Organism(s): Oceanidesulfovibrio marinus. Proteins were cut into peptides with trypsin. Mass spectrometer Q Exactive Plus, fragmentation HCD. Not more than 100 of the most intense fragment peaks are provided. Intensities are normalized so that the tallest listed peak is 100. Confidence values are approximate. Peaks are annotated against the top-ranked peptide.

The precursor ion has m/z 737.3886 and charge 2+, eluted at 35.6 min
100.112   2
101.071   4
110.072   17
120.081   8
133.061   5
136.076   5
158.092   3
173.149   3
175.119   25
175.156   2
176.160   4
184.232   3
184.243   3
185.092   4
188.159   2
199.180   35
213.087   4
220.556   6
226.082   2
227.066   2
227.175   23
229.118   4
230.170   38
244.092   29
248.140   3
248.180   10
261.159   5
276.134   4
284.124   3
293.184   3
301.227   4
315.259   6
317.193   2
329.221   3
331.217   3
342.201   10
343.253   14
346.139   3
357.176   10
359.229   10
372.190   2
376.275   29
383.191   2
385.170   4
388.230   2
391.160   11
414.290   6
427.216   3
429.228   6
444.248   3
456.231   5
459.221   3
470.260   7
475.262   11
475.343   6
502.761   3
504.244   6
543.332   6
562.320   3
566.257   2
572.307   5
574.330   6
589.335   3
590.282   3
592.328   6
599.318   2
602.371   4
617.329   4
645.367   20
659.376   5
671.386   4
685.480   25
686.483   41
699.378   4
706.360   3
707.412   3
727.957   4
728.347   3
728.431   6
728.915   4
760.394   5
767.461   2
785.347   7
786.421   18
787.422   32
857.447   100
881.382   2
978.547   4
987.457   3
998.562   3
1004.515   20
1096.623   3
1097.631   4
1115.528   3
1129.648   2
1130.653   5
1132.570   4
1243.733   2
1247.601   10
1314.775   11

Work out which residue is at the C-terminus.
Arginine (R).

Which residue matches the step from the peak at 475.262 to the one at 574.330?
Gap of 99.068 observed, consistent with residue mass 99.068 for valine (V).

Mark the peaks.
| m/z | ion |
|---|---|
| 101.071 | Imm-Q |
| 120.081 | Imm-F |
| 158.092 | y1-17 |
| 175.119 | y1 |
| 199.180 | a2 |
| 227.175 | b2 |
| 284.124 | int(PDA) |
| 317.193 | y3 |
| 342.201 | b3 |
| 357.176 | int(LDQ) |
| 372.190 | y8-17(2+) |
| 383.191 | int(PDAV) |
| 388.230 | y4 |
| 391.160 | int(DQF) |
| 429.228 | y9(2+) |
| 470.260 | b4 |
| 475.262 | y5 |
| 502.761 | y10(2+) |
| 504.244 | int(LDQF) |
| 574.330 | y6 |
| 589.335 | a5 |
| 599.318 | b5-18 |
| 617.329 | b5 |
| 645.367 | y7 |
| 760.394 | y8 |
| 857.447 | y9 |
| 1004.515 | y10 |
| 1132.570 | y11 |
| 1247.601 | y12 |

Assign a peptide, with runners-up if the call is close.
LLDQFPDAVSAAAR 0.99

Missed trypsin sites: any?
It has none.

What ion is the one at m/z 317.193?
Ion y3 is the peak at m/z 317.193: the last 3 residues (AAR), charge 1+.

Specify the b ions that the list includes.
b2, b3, b4 and b5.

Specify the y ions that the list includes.
y1, y3, y4, y5, y6, y7, y8, y9, y10, y11 and y12.